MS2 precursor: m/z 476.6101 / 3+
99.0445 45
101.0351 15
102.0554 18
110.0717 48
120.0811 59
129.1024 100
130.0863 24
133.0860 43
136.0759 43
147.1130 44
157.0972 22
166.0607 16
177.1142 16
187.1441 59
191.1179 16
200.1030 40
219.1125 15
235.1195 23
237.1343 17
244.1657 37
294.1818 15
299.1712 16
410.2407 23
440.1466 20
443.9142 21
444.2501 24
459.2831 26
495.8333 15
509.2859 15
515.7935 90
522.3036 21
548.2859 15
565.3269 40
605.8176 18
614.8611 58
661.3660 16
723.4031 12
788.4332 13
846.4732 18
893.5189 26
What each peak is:
147.1130  y(1)
244.1657  y(2)
509.2859  y(4)
893.5189  y(8)
515.7935  y(9)^2
565.3269  y(10)^2
614.8611  y(11)^2
101.0351  b(1)
200.1030  b(2)
299.1712  b(3)
129.1024  y(1)-18
130.0863  y(1)-17
410.2407  y(7)-17^2
237.1343  VH internal
110.0717  Imm-H
Possible sequences:
* [Carbamyl]-GVVVHGLTLHQPK - 0.99
Mods: carbamylation on the N-terminus | Source protein: Kinesin-like protein KIF18A (KIF18A, Q8NI77) | Species: Homo sapiens | Order not shown by the fragments: G6-L9, H10-Q11

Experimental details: The sample was taken from Homo sapiens. Recorded for this sample: strain: U2OS; treatment: hydroxyurea; time: 24 h; extract: His10-SUMO-2 conjugate purification (denaturing). The peptides result from digestion with trypsin. Ion dissociation was performed by HCD.